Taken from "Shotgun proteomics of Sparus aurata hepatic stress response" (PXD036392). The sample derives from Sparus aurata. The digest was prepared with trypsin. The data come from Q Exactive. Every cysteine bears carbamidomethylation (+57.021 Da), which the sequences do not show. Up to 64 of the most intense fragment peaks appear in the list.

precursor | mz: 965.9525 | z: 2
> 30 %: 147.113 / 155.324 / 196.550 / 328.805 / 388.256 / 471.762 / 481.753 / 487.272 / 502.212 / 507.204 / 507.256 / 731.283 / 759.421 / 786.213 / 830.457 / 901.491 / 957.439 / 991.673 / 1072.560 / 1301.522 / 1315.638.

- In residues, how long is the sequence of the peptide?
  A total of 17 residues.

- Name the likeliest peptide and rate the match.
  KEEDNDQGNAAELEQLK [confident]

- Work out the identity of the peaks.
  y(1) at 147.113 | y(3) at 388.256 | y(6) at 759.421 | y(7) at 830.457 | y(8) at 901.491 | y(10) at 1072.560 | y(12) at 1315.638 | b(4) at 502.212 | b(6) at 731.283 | b(12) at 1301.522 | precursor-NH3++ at 957.439

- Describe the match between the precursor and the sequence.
  Compared with the calculated m/z (965.9531), the error amounts to -0.6 ppm.